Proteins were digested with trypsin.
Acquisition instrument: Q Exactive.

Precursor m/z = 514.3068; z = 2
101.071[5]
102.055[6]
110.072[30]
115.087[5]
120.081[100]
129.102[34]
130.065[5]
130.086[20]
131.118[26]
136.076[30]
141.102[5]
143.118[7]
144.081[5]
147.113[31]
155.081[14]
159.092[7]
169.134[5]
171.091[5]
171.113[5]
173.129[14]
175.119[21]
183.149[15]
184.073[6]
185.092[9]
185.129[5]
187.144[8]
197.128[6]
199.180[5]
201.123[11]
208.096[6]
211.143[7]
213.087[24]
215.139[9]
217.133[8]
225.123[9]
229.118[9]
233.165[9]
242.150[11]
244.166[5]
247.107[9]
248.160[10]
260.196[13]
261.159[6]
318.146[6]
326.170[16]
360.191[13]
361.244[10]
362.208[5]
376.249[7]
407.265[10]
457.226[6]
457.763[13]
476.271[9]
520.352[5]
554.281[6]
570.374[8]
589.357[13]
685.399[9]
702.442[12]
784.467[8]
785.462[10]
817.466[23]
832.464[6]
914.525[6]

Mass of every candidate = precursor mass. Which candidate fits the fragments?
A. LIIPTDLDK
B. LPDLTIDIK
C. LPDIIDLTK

Best fit: C

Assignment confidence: 0.99
Peak labels:
ion	m/z
y1-H2O	129.102
y1	147.113
y7	817.466
y1-NH3	130.086
b3	326.170
a2	183.149
y8^2+	457.763
y5	589.357
y6	702.442
y3	361.244
y2	248.160
y4	476.271
b2	211.143
int. PDIID	554.281
int. DIID	457.226
y8	914.525